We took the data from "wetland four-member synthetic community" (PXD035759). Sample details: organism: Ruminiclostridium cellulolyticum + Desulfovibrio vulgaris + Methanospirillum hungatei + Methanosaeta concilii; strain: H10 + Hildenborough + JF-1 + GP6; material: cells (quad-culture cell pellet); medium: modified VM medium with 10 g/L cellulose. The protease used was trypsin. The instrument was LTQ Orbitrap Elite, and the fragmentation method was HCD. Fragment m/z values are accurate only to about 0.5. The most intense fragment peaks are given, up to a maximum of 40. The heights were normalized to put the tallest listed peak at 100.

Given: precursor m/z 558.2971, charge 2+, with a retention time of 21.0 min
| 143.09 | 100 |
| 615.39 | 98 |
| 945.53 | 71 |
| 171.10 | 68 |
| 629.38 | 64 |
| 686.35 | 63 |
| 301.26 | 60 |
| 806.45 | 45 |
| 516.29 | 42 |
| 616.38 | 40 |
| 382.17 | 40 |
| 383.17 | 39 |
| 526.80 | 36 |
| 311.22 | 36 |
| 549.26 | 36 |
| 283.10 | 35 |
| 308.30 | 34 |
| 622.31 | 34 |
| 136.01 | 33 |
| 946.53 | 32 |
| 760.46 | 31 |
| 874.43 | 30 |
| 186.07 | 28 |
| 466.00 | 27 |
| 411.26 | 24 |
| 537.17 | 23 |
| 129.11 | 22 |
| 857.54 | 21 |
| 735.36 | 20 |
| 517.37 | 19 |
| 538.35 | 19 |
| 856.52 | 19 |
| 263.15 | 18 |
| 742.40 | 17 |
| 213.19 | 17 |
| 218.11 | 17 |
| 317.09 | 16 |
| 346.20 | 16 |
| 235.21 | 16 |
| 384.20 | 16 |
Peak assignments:
ion	m/z
y3	301.26
y5	516.29
y6	629.38
y7	760.46
y8	874.43
y9	945.53
b2	171.10
y1-H2O	129.11
y2-H2O	186.07
y3-H2O	283.10
y7-H2O	742.40
y8-H2O	856.52
a2	143.09
precursor-H2O++	549.26
y5 isotope	517.37
y9 isotope	946.53
Peptide candidates:
1) AVANMLTNPGK	confident, 99%
Elemental formula: C47H82N14O15S; Monoisotopic mass: 1114.5805 Da; Mass error: -0.7 ppm; Protein match: Alcohol dehydrogenase, iron-containing (DVU_0353, Q72F61); Residues: 106-116; Species: Nitratidesulfovibrio vulgaris; Residues whose order the peaks leave open: A1-V2, T7-N8, P9-K11